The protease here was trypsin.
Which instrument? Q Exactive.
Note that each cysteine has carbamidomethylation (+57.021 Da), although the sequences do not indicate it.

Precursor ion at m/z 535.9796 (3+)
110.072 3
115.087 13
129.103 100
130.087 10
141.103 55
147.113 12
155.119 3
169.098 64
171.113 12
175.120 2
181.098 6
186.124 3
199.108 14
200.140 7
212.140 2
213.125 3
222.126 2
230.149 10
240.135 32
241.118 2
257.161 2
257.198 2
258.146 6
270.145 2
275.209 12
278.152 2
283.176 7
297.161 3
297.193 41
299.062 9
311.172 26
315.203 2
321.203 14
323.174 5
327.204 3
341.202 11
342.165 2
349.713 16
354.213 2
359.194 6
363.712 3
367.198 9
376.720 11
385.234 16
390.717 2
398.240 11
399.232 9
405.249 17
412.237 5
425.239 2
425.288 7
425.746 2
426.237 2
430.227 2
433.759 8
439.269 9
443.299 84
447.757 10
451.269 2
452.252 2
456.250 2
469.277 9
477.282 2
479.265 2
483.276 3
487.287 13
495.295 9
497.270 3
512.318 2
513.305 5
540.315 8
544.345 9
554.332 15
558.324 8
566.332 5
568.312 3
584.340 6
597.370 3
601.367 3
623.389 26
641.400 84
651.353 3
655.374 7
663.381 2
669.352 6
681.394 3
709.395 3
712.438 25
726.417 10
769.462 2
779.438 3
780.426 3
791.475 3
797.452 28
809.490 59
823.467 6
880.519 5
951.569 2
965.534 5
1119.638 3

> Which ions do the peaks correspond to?
147.113 → y1
275.209 → y2
443.299 → y4
544.345 → y5
641.400 → y6
321.203 → y6(2+)
712.438 → y7
809.490 → y8
405.249 → y8(2+)
880.519 → y9
951.569 → y10
258.146 → b2
359.194 → b3
487.287 → b4
584.340 → b5
655.374 → b6
726.417 → b7
363.712 → b7(2+)
797.452 → b8
399.232 → b8(2+)
447.757 → b9(2+)
965.534 → b10
483.276 → b10(2+)
129.103 → y1-H2O
130.087 → y1-NH3
257.198 → y2-H2O
425.288 → y4-H2O
623.389 → y6-H2O
791.475 → y8-H2O
240.135 → b2-H2O
241.118 → b2-NH3
342.165 → b3-NH3
469.277 → b4-H2O
566.332 → b5-H2O
709.395 → b7-NH3
779.438 → b8-H2O
780.426 → b8-NH3
390.717 → b8-NH3(2+)
230.149 → a2
769.462 → a8
141.103 → internal PA-CO
169.098 → internal PA
171.113 → internal PT-CO
181.098 → internal PT-H2O
199.108 → internal PT
200.140 → internal AK
270.145 → internal APT
297.193 → internal KPA
311.172 → internal PAAA
327.204 → internal TKP
367.198 → internal PAPT
398.240 → internal TKPA
456.250 → internal ETKP
479.265 → internal PAAAPA
495.295 → internal PTPAK

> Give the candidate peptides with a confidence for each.
KETKPAAAPAPTPAKK - secure, 99%

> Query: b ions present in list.
b2, b3, b4, b5, b6, b7, b8, b9 and b10.